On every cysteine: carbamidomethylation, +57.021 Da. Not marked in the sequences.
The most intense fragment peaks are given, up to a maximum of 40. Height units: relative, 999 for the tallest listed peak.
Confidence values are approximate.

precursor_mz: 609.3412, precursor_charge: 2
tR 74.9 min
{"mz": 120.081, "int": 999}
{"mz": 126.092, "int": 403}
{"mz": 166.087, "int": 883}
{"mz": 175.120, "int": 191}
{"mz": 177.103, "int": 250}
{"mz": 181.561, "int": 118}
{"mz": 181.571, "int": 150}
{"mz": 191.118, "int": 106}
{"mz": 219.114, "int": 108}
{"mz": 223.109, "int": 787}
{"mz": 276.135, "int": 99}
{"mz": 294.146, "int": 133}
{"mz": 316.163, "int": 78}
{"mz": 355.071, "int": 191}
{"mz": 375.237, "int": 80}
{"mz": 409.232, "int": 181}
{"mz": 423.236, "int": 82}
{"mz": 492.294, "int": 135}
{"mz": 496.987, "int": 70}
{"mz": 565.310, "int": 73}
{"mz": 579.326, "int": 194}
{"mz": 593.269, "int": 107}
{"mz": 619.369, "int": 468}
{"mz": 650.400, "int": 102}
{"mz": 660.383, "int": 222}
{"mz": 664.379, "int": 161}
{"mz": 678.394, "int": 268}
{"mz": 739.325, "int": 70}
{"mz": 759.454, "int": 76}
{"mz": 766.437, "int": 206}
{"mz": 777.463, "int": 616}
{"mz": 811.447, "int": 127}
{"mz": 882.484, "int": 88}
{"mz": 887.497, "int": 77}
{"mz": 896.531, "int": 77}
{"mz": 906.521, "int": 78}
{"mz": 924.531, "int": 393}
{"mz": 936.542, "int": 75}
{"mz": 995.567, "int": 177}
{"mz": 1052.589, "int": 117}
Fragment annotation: imm. F (120.08); y_1 (166.09); internal FA-CO (191.12); internal FA (219.11); y_2 (223.11); y_3-H2O (276.14); y_3 (294.15); internal HSVV (423.24); b_5 (492.29); b_6 (579.33); a_7 (650.40); b_7-H2O (660.38); b_7 (678.39); b_8-H2O (759.45); b_8 (777.46); a_9 (896.53); b_9-H2O (906.52); b_9 (924.53); b_10 (995.57); b_11 (1052.59)
Peptide call: IGAIHSVVFAGF, probability 0.99
Matched intensity: 64% | Bond coverage: 7 of 11 | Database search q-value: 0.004 | Order taken from the database: I1-H5

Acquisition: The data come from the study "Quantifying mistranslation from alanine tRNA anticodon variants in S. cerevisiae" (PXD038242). Organism(s): Saccharomyces cerevisiae. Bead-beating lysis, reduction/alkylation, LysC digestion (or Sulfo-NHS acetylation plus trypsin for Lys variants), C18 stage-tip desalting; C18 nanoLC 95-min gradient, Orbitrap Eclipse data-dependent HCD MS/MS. Protease used: trypsin. For these measurements the instrument was Orbitrap Eclipse and fragmentation was done by HCD.